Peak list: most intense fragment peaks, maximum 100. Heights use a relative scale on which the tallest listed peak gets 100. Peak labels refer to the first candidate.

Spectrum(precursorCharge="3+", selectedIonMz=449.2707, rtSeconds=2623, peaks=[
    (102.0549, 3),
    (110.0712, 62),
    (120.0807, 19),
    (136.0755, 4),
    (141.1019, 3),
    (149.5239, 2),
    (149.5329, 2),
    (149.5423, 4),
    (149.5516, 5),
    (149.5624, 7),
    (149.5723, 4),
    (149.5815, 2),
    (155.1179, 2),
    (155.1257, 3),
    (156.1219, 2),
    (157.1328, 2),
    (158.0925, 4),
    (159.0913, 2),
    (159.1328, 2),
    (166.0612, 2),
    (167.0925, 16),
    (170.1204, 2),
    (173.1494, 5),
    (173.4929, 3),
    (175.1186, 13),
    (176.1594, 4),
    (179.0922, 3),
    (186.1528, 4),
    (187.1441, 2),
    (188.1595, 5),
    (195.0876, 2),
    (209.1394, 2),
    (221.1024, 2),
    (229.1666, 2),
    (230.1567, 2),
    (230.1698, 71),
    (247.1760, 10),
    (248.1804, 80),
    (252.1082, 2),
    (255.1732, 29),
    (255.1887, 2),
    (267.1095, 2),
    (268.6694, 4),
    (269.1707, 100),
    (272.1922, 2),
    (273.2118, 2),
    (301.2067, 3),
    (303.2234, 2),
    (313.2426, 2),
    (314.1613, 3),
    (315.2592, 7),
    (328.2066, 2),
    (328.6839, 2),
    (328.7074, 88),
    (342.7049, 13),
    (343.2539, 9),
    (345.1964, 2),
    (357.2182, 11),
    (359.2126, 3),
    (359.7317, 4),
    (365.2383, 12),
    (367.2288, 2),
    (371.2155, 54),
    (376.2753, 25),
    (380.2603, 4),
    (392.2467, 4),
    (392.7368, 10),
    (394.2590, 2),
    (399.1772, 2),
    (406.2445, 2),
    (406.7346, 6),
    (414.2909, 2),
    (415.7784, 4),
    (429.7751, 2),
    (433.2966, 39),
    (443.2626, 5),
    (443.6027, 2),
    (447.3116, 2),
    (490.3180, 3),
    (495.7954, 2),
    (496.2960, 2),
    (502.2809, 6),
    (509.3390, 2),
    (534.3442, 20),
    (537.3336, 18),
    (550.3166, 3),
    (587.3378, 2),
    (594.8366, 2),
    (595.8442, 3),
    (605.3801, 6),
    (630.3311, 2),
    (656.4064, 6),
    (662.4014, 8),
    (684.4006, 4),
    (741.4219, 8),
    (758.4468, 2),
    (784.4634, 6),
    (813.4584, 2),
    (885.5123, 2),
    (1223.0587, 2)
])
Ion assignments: immonium H 110.0712 | immonium F 120.0807 | cleaved tag 230.1698 | b2²⁺ 269.1707 | a1 315.2592 | b3²⁺ 342.7049 | b1 343.2539 | b4²⁺ 371.2155 | y1 376.2753 | int. H[Carbamidomethyl]FG 399.1772 | b5²⁺ 406.7346 | y2 433.2966 | precursor-H2O³⁺ 443.2626 | y7²⁺ 502.2809 | a2 509.3390 | y3 534.3442 | b2 537.3336 | y4 605.3801 | a3 656.4064 | y5 662.4014 | b3 684.4006 | b4 741.4219
Peptide: [TMT6plex]-IH[Carbamidomethyl]FGATGK[TMT6plex]
Est. probability: 0.90
Modifications: a TMT 6/10/11-plex tag on the N-terminus, carbamidomethylation on H2 and a TMT 6/10/11-plex tag on K8
Calculated monoisotopic mass: 1344.7920 Da
Matched intensity: 52%
Bond coverage: 7 of 7
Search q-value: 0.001
Neutral mass: 1344.790 Da
Order taken from the database: none

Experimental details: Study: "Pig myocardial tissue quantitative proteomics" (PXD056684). The sample material stems from Sus scrofa domesticus. Conditions of this sample: strain: Large White; material: myocardial tissue. Peptides were produced with trypsin as the protease. The spectra come from Orbitrap Fusion, and fragmentation was by HCD.